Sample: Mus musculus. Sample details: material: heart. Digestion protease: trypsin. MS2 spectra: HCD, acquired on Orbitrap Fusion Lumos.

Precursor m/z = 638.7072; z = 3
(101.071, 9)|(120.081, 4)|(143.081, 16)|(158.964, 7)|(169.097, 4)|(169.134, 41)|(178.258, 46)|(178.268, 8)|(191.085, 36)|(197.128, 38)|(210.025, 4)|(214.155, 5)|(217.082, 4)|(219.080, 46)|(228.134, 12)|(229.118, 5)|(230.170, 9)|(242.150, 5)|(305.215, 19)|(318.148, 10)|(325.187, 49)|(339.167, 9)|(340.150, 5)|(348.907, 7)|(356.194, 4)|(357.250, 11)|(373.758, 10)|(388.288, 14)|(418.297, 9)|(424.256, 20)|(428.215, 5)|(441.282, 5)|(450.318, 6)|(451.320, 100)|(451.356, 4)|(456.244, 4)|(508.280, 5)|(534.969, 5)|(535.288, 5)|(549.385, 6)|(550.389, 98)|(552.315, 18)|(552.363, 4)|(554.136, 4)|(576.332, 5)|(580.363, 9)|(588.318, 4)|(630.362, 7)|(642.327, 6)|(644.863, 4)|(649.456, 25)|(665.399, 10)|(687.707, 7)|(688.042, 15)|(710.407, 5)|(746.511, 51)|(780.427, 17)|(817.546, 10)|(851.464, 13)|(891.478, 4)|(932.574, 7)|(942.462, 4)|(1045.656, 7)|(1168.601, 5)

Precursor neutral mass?
The neutral mass is 1913.100 Da, from (m/z − 1.00728) × 3.

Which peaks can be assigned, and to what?
451.320	y(1) +K[TMTpro]
550.389	y(2) +V
649.456	y(3) +V
746.511	y(4) +P
373.758	y(4) 2+
817.546	y(5) +A
932.574	y(6) +D
1045.656	y(7) +L
219.080	b(2) +SM
318.148	b(3) +V
642.327	b(6) +PVQ
1168.601	b(11)
191.085	a(2)
169.097	int(AP)
169.134	int(VP-CO)
197.128	int(VP)
214.155	int(QL-CO)
228.134	int(VQ)
229.118	int(LD)
242.150	int(QL)
325.187	int(PVQ)
356.194	int(QVQ)
424.256	int(VPVQ)
428.215	int(QLDA)
456.244	int(VQLD)
552.315	int(PVQVQ)
665.399	int(PVQVQL)
101.071	immonium Q
305.215	whole tag

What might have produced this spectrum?
SMVPVQVQLDAPVVK[TMTpro] - secure